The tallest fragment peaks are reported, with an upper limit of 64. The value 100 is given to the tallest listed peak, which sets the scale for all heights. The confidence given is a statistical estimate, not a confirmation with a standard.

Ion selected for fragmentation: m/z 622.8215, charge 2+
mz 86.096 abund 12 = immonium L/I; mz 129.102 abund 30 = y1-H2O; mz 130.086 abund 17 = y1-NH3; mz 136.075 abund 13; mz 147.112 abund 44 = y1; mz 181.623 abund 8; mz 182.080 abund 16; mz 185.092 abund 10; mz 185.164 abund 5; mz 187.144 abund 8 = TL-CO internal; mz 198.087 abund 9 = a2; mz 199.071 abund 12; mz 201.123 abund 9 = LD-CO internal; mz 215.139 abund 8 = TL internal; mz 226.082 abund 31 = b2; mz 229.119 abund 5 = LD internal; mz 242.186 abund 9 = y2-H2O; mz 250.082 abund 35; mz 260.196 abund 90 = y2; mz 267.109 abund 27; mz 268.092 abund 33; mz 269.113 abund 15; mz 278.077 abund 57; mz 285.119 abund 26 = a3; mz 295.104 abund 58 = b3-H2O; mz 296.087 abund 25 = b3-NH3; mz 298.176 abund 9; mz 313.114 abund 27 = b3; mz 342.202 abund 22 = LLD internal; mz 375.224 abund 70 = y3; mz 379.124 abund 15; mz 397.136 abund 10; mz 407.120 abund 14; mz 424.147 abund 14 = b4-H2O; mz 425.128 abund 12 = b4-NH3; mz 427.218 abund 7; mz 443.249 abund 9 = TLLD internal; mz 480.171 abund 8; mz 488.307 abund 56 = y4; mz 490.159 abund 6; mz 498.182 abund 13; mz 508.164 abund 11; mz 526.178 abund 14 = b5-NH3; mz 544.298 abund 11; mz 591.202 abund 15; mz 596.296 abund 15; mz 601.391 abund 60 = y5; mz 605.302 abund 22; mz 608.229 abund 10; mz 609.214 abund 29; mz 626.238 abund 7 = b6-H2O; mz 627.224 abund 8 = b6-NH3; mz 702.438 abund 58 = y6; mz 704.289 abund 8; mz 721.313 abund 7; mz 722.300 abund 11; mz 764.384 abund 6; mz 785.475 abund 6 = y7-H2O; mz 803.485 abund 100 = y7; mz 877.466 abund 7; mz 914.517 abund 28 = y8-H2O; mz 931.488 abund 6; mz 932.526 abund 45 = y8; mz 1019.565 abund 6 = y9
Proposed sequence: N[Ammonia-loss]QSETTLLDLK
Estimated probability: 55%
Not ruled out: NQ[Ammonia-loss]SETTLLDLK [20%]; something else [25%]
The doubt is over which residue is modified.
Neutral mass: 1243.628 Da

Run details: The specimen is from Arabidopsis thaliana. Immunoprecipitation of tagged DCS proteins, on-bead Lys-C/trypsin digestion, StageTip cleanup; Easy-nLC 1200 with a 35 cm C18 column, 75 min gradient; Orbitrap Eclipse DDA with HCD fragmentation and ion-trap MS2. The sample: genotype: DCS2 overexpression (YFP tag); treatment: immunoprecipitation bait DCS2 (YFP tag). Enzyme used for proteolysis: trypsin. Fragmentation technique: HCD.